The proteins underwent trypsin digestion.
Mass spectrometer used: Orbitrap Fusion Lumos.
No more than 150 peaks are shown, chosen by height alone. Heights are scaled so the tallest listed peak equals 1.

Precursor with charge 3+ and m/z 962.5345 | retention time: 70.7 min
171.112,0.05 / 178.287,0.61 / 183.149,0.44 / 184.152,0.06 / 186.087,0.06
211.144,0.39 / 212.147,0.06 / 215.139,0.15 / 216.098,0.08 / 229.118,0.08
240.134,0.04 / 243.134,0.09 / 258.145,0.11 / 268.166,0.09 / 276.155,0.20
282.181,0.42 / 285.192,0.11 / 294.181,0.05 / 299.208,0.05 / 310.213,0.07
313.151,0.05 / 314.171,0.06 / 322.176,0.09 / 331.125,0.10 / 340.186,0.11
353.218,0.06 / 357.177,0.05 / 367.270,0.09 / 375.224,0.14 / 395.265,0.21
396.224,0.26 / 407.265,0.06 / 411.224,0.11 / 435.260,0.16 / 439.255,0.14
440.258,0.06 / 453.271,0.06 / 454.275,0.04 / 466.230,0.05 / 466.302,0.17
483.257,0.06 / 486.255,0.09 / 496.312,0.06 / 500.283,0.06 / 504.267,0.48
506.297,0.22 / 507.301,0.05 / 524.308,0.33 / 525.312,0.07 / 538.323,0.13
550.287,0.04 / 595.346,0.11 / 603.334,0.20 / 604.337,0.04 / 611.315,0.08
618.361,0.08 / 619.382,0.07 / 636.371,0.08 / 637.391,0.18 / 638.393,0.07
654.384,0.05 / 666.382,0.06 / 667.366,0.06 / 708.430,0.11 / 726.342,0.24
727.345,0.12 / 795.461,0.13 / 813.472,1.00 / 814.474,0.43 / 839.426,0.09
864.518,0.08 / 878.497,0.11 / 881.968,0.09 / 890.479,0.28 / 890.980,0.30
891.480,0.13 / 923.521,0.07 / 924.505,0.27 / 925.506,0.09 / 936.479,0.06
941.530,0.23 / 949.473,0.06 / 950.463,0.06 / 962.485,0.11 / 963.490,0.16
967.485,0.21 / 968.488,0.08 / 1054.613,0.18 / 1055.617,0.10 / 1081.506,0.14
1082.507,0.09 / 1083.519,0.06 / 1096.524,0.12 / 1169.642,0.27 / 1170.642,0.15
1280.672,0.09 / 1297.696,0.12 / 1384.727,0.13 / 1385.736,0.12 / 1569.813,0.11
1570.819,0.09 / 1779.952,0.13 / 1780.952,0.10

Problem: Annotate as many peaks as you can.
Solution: y2 +EK (276.155); y3 +V (375.224); y4 +E (504.267); y5 +V (603.334); y7 +PL (813.472); y8 +Q (941.530); y9 +I (1054.613); y10 +D (1169.642); y11 +Q (1297.696); y12 +S (1384.727); y14 +GQ (1569.813); y16 +PL (1779.952); y16(2+) (890.479); b2 +EL (243.134); b3 +P (340.186); b4 +L (453.271); b5 +A (524.308); b6 +I (637.391); b7 +A (708.430); b8 +S (795.461); y2-18 (258.145); y4-18 (486.255); y8-18 (923.521); y8-17 (924.505); y11-17 (1280.672); y16-17(2+) (881.968); b3-18 (322.176); b4-18 (435.260); b5-18 (506.297); b6-18 (619.382); b9-18 (878.497); a2 (215.139); a5 (496.312); int LG (171.112); int LP-28 (183.149); int GQ (186.087); int LP (211.144); int QS (216.098); int DI (229.118); int PLG (268.166); int PLA (282.181); int PLV (310.213); int SQD (331.125); int QDI (357.177); int LPLA (395.265); int PLGQ (396.224); int PLVE (439.255); int PLAIA (466.302); int PLGQS (483.257); int PLVEV (538.323); int PLGQSQ (611.315); int PLVEVE (667.366); int LP-28 13C (184.152); int LP 13C (212.147); int PLVE 13C (440.258); b5-18 13C (507.301); b5 13C (525.312); y5 13C (604.337); b6 13C (638.393); y7 13C (814.474); y16(2+) 13C (890.980); y16(2+) 13C2 (891.480); y8-17 13C (925.506); y9 13C (1055.617); y10 13C (1170.642); y12 13C (1385.736); y14 13C (1570.819); y16 13C (1780.952)

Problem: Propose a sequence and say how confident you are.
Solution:
- ELPLAIASTPIPLGQSQDIQPLVEVEK (confident, 99%)

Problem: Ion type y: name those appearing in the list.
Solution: y2, y3, y4, y5, y7, y8, y9, y10, y11, y12, y14 and y16.